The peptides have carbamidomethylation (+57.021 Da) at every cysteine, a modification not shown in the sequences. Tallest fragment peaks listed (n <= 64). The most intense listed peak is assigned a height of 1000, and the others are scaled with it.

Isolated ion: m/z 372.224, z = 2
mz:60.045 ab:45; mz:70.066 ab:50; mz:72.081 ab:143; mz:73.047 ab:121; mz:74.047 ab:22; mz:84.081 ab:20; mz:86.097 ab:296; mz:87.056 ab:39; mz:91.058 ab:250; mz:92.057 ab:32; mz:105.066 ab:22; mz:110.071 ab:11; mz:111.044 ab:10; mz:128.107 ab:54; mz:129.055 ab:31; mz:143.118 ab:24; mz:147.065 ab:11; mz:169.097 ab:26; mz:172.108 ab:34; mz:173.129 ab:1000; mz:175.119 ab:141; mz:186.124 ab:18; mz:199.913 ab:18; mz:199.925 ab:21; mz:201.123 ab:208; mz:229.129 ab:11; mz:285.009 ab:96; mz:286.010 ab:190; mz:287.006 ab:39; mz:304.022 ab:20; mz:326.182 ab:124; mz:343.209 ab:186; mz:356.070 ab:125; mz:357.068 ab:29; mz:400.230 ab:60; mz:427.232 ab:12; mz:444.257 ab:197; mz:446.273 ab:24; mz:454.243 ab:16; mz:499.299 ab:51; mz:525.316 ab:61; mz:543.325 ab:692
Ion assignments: 60.05 (a1), 70.07 (imm P), 72.08 (imm V), 86.10 (imm L/I), 169.10 (internal PA), 173.13 (a2), 175.12 (y1), 201.12 (b2), 229.13 (y2-NH3), 326.18 (y3-NH3), 343.21 (y3), 427.23 (y4-NH3), 444.26 (y4), 525.32 (y5-H2O), 543.33 (y5)
Proposed peptide: SIVTPAR
Match confidence: 95%
Matched intensity: 70%
Bonds covered: 4 of 6
Neutral mass: 742.433 Da
Specificity: one end was not made by the enzyme
Residues the ladder does not order: S1-I2, P5-A6

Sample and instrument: The analysed material came from Rattus norvegicus. Conditions of this sample: method: nanoLC-MS/MS, data-dependent acquisition, label-free. Enzyme used for proteolysis: trypsin.